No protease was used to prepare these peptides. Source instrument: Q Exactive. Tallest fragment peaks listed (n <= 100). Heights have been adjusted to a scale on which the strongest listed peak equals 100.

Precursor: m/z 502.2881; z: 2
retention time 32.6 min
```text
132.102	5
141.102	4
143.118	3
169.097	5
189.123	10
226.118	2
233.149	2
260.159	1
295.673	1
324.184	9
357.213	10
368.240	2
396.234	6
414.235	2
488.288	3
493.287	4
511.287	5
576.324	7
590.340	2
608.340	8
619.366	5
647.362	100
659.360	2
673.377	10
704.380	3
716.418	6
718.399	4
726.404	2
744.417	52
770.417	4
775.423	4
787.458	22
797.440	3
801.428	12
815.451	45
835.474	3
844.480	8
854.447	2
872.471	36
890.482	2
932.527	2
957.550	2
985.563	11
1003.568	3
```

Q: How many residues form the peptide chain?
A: Residues: 11.

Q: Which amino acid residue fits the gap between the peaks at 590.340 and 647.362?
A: The interval measures 57.022 and matches glycine (G), residue mass 57.021.

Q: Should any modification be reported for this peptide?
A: No, none.

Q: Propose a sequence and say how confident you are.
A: APRAPPGPAGL
Reliability: 0.99
Alternatives: none found

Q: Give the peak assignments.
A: {"y1": 132.10, "y2": 189.12, "y3": 260.16, "y4": 357.21, "y5": 414.24, "y6": 511.29, "y7": 608.34, "y9": 835.47, "y10": 932.53, "b2": 169.10, "b4": 396.23, "b5": 493.29, "b6": 590.34, "b6 2+": 295.67, "b7": 647.36, "b7 2+": 324.18, "b8": 744.42, "b9": 815.45, "b10": 872.47, "b8-H2O": 726.40, "b9-H2O": 797.44, "a2": 141.10, "a4": 368.24, "a7": 619.37, "a8": 716.42, "a9": 787.46, "a10": 844.48, "precursor": 1003.57, "int GPA": 226.12, "int PRAPPG": 576.32}

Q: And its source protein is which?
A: Striatin-4 (STRN4, Q9NRL3), residues 219 to 229.